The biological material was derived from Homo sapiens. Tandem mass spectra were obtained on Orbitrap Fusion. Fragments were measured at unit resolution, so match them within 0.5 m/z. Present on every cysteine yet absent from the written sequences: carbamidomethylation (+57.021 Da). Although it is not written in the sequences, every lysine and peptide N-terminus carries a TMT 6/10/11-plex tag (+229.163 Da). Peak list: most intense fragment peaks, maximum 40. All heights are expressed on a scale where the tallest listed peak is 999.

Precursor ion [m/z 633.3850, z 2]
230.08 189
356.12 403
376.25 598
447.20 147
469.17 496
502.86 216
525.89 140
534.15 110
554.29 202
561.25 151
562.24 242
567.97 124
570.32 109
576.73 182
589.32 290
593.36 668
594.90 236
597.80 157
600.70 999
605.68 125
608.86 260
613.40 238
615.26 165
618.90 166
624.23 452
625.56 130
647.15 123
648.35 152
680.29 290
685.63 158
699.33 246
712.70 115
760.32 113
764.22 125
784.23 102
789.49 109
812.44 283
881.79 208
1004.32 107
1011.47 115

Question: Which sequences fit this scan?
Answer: GS(ph)LLPLK
Confidence in the match: very high, 99%

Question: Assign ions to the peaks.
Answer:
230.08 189 ?
356.12 403 b2-H3PO4
376.25 598 y1
447.20 147 ?
469.17 496 b3-H3PO4
502.86 216 ?
525.89 140 ?
534.15 110 ?
554.29 202 ?
561.25 151 ?
562.24 242 ?
567.97 124 ?
570.32 109 ?
576.73 182 ?
589.32 290 ?
593.36 668 ?
594.90 236 ?
597.80 157 ?
600.70 999 ?
605.68 125 ?
608.86 260 ?
613.40 238 ?
615.26 165 ?
618.90 166 ?
624.23 452 prec-H2O++
625.56 130 ?
647.15 123 ?
648.35 152 ?
680.29 290 b4
685.63 158 ?
699.33 246 y4
712.70 115 ?
760.32 113 ?
764.22 125 ?
784.23 102 ?
789.49 109 ?
812.44 283 y5
881.79 208 ?
1004.32 107 ?
1011.47 115 ?